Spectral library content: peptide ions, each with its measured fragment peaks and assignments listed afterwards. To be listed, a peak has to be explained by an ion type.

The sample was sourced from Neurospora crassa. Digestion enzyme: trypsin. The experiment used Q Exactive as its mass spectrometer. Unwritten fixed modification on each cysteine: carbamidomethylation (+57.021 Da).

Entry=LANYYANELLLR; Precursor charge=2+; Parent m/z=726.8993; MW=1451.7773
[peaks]
136.0760 (667)[immonium Y] 157.1340 (444)[a2] 175.1200 (519)[y1] 185.1290 (495)[b2]
288.2040 (191)[y2] 299.1720 (423)[b3] 349.1500 (97)[int(ANY)] 357.1780 (86)[int(NEL)]
401.2880 (157)[y3] 441.1790 (130)[int(NYY)] 514.3720 (229)[y4] 643.4110 (117)[y5]
828.4960 (956)[y7] 991.5600 (1000)[y8] 1154.6250 (302)[y9]
//
Match probability: 99%

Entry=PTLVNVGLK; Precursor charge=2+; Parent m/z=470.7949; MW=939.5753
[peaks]
129.1030 (752)[y1-H2O] 130.0870 (439)[y1-NH3] 147.1130 (834)[y1] 171.1130 (1000)[a2]
181.0980 (612)[b2-H2O] 199.1080 (507)[b2] 242.1880 (104)[y2-H2O] 260.1970 (593)[y2]
271.1400 (240)[int(NVG)] 294.1820 (188)[b3-H2O] 312.1910 (95)[b3] 317.2190 (661)[y3]
327.2030 (264)[int(LVN)] 384.2260 (169)[int(NVGL)] 416.2890 (492)[y4] 428.2520 (137)[int(TLVN)]
513.3030 (118)[y5-NH3] 525.3020 (124)[b5] 530.3300 (522)[y5] 629.4010 (549)[y6]
742.4840 (539)[y7] 843.5310 (557)[y8]
//
Match probability: 99%